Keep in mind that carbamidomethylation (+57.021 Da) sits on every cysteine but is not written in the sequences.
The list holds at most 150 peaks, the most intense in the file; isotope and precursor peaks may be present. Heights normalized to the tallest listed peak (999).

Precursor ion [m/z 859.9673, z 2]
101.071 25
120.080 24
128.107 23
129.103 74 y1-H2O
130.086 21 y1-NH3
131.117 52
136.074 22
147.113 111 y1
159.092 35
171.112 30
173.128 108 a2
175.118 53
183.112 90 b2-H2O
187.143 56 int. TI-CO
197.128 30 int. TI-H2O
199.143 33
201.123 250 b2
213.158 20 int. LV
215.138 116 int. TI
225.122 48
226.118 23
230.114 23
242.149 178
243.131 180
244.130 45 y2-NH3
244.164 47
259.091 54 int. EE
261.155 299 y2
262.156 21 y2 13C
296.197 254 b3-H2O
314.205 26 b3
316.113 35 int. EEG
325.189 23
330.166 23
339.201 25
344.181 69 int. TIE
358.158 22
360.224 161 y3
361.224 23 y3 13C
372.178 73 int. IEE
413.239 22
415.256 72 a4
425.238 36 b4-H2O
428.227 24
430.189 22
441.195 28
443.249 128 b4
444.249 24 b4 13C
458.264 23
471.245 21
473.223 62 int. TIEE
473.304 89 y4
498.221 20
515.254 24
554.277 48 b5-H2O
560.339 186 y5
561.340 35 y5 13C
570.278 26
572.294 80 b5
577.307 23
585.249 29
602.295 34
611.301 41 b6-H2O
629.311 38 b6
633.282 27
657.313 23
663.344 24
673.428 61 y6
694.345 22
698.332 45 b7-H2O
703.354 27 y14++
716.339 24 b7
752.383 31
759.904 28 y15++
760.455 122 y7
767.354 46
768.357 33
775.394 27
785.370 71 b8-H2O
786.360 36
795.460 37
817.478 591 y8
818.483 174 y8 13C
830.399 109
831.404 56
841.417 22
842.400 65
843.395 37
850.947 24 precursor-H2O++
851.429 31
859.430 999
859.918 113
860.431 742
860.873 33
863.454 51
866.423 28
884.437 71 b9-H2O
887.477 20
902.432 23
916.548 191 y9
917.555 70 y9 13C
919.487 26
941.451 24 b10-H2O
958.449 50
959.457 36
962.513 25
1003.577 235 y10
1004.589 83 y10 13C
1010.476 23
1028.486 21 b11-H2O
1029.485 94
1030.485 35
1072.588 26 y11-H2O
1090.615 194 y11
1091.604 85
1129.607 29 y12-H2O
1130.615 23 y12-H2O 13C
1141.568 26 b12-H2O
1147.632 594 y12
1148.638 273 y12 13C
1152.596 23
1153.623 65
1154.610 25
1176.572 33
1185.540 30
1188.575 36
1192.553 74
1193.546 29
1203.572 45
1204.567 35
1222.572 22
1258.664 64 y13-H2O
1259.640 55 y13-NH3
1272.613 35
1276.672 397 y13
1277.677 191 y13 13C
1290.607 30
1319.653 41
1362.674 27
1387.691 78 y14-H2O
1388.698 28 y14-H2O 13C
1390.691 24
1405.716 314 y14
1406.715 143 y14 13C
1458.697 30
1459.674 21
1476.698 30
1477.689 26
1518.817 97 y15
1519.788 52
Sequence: VTIEEGSSVGSLSLVNK
Probability: 99%
Calculated mass: 1717.9098 Da | Matched intensity: 59% | Neutral mass: 1717.920 Da | Residues whose order the peaks leave open: V1-T2

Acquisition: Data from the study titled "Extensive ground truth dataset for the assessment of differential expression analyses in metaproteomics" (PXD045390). For digestion, trypsin was used. Peptides were fragmented with HCD and the spectra were recorded on Orbitrap Exploris 480.